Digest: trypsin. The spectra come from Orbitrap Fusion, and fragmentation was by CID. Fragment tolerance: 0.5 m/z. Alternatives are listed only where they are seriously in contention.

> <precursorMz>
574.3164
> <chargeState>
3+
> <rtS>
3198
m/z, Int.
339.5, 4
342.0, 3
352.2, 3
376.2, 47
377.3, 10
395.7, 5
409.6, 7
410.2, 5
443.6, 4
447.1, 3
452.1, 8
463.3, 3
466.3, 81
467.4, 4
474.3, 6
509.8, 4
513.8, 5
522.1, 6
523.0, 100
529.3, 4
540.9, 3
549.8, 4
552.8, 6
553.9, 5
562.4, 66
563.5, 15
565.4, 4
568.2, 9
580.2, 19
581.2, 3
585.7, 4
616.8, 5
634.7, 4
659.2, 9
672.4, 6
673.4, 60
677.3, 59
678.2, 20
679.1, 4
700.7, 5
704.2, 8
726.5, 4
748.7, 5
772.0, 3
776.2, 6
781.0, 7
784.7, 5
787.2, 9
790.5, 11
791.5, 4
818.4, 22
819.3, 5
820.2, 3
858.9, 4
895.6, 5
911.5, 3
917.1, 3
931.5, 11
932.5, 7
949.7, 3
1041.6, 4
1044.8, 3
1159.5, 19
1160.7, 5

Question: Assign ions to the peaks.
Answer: 376.2 -> y1, 377.3 -> y1 isotope, 452.1 -> y5++, 466.3 -> b6++, 474.3 -> b2, 523.0 -> b7++, 562.4 -> y2, 563.5 -> y2 isotope, 580.2 -> b8++, 659.2 -> y3-H2O, 673.4 -> b9++, 677.3 -> y3, 678.2 -> y3 isotope, 704.2 -> b4, 790.5 -> y4, 791.5 -> y4 isotope, 818.4 -> b5, 819.3 -> b5 isotope, 931.5 -> b6, 932.5 -> b6 isotope, 1159.5 -> b8, 1160.7 -> b8 isotope

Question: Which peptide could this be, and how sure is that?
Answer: [TMT6plex]-EDVMNILDWK[TMT6plex] [99%]

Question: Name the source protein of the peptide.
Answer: Iron-responsive element-binding protein 2 (IREB2, P48200), residues 61 to 70.

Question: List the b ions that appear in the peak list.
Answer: b2, b4, b5, b6, b7, b8 and b9.

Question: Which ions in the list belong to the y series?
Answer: y1, y2, y3, y4 and y5.

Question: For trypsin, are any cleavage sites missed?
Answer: No.